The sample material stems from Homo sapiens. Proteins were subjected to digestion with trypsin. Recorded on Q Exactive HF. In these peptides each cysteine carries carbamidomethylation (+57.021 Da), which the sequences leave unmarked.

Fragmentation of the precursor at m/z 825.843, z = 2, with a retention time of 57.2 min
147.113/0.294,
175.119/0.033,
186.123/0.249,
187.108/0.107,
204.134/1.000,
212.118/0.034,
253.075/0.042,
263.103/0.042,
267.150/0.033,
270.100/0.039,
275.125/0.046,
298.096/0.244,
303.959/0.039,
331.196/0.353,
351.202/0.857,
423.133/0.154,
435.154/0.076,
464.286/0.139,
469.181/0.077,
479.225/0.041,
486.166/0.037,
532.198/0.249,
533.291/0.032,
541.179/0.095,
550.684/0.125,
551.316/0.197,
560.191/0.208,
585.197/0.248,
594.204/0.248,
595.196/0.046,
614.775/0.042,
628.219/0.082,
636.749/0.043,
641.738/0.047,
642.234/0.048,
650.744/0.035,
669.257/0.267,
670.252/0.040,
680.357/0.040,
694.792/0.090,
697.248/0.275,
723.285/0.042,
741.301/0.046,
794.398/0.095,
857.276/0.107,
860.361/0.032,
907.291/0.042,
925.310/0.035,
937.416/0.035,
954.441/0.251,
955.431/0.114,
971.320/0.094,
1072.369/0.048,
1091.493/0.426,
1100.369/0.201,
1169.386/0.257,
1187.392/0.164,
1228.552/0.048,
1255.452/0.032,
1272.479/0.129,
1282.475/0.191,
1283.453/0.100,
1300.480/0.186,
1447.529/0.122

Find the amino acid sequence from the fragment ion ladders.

Precursor m/z = 825.843, charge = 2+, neutral mass = 1649.671 Da.

y series, C-terminal end first, starting from the mass of water plus a proton (19.018):
y1 147.113: +128.095 = K
y2 204.134: +57.021 = G
y3 351.202: +147.068 = F
y4 464.286: +113.084 = L/I
y5 551.316: +87.030 = S
y6 680.357: +129.041 = E
y7 794.398: +114.041 = N
y8 954.441: +160.043 = C(+57.02)
y9 1091.493: +137.052 = H
y10 1228.552: +137.059 = H
Spacing between the final y ion and MH+: 422.13 = an unread stretch

Stepping through the b ions from the N-terminus, beginning from a proton (1.007):
b2 263.103: +262.096 = perhaps D + F, or M + M (order unknown)
b3 423.133: +160.030 = C(+57.02)
b4 560.191: +137.058 = H
b5 697.248: +137.057 = H
b6 857.276: +160.028 = C(+57.02)
b7 971.320: +114.044 = N
b8 1100.369: +129.049 = E
b9 1187.392: +87.023 = S
b10 1300.480: +113.088 = L/I
b11 1447.529: +147.049 = F
Difference between MH+ less water and the last b ion: 185.14 = an unread stretch

What the steps support is [262.096]CHHCNESLFGK; they leave the rest open. L stands for leucine or isoleucine, which have the same mass.

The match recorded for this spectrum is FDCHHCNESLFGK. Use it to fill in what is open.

262.096 Da is FD, whose residues add up to 262.095.
Peptide mass: 1649.671 Da (calculated).

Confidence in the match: 99%
Assignments: 147.11: y1 | 186.12: y2-H2O | 187.11: y2-NH3 | 204.13: y2 | 263.10: b2 | 270.10: internal CH-CO | 275.13: internal HH | 298.10: internal CH | 351.20: y3 | 423.13: b3 | 435.15: internal CHH | 464.29: y4 | 486.17: b7++ | 532.20: a4 | 541.18: internal HCNE | 550.68: b8++ | 551.32: y5 | 560.19: b4 | 585.20: b9-H2O++ | 594.20: b9++ | 614.78: y10++ | 641.74: b10-H2O++ | 642.23: b10-NH3++ | 650.74: b10++ | 669.26: a5 | 680.36: y6 | 694.79: y11++ | 697.25: b5 | 794.40: y7 | 857.28: b6 | 937.42: y8-NH3 | 954.44: y8 | 971.32: b7 | 1072.37: a8 | 1091.49: y9 | 1100.37: b8 | 1169.39: b9-H2O | 1187.39: b9 | 1228.55: y10 | 1272.48: a10 | 1282.48: b10-H2O | 1283.45: b10-NH3 | 1300.48: b10 | 1447.53: b11